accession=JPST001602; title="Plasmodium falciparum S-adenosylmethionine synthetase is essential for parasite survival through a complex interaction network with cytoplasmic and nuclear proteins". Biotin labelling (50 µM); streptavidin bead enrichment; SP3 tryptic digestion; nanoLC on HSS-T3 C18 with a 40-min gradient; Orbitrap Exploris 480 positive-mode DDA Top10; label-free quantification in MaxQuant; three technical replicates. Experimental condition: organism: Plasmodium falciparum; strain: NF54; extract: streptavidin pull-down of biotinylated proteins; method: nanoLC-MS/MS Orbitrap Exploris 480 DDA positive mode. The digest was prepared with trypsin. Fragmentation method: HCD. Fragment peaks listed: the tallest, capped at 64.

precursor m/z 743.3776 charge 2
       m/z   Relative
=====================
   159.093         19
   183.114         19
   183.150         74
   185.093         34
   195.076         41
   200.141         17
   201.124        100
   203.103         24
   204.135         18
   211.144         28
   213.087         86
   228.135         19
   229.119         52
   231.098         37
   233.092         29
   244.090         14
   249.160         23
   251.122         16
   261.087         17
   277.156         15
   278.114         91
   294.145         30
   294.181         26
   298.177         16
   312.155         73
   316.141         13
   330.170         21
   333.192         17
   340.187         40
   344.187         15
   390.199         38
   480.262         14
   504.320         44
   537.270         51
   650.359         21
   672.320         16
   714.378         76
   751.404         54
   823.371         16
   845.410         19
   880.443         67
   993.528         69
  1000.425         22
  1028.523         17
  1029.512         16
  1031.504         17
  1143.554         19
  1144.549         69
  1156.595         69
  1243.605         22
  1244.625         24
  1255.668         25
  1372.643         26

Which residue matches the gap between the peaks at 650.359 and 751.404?
They sit 101.045 apart, and that matches threonine (T) (residue mass 101.048).

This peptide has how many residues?
Its length is 12 residues.

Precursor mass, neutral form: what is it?
Using (m/z − 1.00728) × 2, the mass is 1484.741 Da.

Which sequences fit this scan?
ETVYLETLFNEK (very high)

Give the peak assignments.
213.09 is b2-H2O, 312.16 is b3-H2O, 1156.60 is y9, 993.53 is y8, 880.44 is y7, 751.40 is y6, 537.27 is y4, 390.20 is y3, 231.10 is b2, 1255.67 is y10, 203.10 is a2, 330.17 is b3, 650.36 is y5

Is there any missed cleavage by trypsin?
Missed cleavages: none.

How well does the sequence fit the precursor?
Calculated m/z 743.3772 implies an error of +0.5 ppm.

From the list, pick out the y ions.
y3, y4, y5, y6, y7, y8, y9 and y10.

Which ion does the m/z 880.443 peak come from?
That's y7 at m/z 880.443, in other words the last 7 residues (ETLFNEK), charge 1+.